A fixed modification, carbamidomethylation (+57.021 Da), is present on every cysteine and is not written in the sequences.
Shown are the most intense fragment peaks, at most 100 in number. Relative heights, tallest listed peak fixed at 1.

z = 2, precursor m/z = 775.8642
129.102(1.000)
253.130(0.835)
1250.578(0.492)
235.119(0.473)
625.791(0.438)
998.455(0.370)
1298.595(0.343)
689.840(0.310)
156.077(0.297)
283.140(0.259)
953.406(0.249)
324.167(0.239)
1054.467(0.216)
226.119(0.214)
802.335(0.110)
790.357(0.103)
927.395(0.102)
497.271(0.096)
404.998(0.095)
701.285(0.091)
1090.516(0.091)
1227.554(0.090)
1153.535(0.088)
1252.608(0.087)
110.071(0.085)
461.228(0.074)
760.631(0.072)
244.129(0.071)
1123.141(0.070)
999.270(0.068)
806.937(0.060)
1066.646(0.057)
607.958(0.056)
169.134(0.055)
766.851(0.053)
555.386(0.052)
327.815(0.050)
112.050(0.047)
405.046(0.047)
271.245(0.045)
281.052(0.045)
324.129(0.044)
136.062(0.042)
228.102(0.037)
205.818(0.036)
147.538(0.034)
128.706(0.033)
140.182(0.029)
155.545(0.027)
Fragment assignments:
ion	m/z
y_1 +H	156.077
y_2 +P	253.130
y_3 +A	324.167
y_4 +H	461.228
y_7 +EEA	790.357
y_8 +Y	953.406
y_9 +T	1054.467
y_10 +V	1153.535
y_11 +P	1250.578
y_11²⁺	625.791
y_12²⁺ +K	689.840
b_5	497.271
b_10	1090.516
b_11 +H	1227.554
b_12 +A	1298.595
y_2-H2O	235.119
b_3-H2O	283.140
precursor-H2O²⁺	766.851
int DK	244.129
Imm-H	110.071
First choice: GDKPVTYEEAHAPH
Confidence: near certain
Mods: none; Elemental formula: C68H99N19O23; Theoretical neutral mass: 1549.7161 Da; Mass error: -1.5 ppm; Intensity explained: 61%; Measured neutral mass: 1549.714 Da

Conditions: Sample from Homo sapiens. Fragmentation technique: HCD.